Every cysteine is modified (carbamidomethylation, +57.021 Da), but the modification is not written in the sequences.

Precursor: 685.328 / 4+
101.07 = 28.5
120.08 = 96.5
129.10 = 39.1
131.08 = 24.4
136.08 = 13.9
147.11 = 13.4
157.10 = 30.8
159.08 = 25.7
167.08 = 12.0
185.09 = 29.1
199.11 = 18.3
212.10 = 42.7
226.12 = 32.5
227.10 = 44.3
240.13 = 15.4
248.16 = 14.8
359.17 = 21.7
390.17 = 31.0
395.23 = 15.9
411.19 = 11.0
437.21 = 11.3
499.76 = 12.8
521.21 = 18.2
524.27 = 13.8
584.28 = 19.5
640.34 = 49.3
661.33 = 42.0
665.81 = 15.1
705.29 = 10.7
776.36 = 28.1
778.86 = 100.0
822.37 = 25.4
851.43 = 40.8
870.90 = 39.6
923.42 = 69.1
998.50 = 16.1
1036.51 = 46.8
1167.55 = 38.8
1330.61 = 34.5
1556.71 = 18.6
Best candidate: ASQKPQPNFPSPEYMIFDHEFTK
Certainty: high
Modifications: none; Protein: General vesicular transport factor p115 (USO1, O60763); Protein positions: 593-615
Identified fragments: [(101.07, "Q immonium"), (120.08, "F immonium"), (129.10, "y1-H2O"), (131.08, "a2"), (136.08, "Y immonium"), (147.11, "y1"), (157.10, "PS-CO internal"), (159.08, "b2"), (167.08, "PS-H2O internal"), (185.09, "PS internal"), (199.11, "PE-CO internal"), (212.10, "PN internal"), (226.12, "PQ internal"), (227.10, "PE internal"), (248.16, "y2"), (359.17, "PNF internal"), (390.17, "PEY internal"), (395.23, "y3"), (411.19, "PSPE internal"), (437.21, "PQPN internal"), (499.76, "b9++"), (521.21, "PEYM internal"), (524.27, "y4"), (584.28, "y9++"), (640.34, "b6"), (661.33, "y5"), (665.81, "y10++"), (705.29, "PSPEYM internal"), (776.36, "y6"), (778.86, "y12++"), (822.37, "y13++"), (851.43, "b8"), (870.90, "y14++"), (923.42, "y7"), (998.50, "b9"), (1036.51, "y8"), (1167.55, "y9"), (1330.61, "y10"), (1556.71, "y12")]

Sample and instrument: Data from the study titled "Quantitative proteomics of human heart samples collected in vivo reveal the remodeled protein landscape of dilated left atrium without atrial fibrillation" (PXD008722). Taxon: Homo sapiens. Recorded for this sample: material: right atrium biopsy; clinical group: mitral valve regurgitation; fraction: 2. The protease here was trypsin. Fragmentation: HCD; instrument: Q Exactive.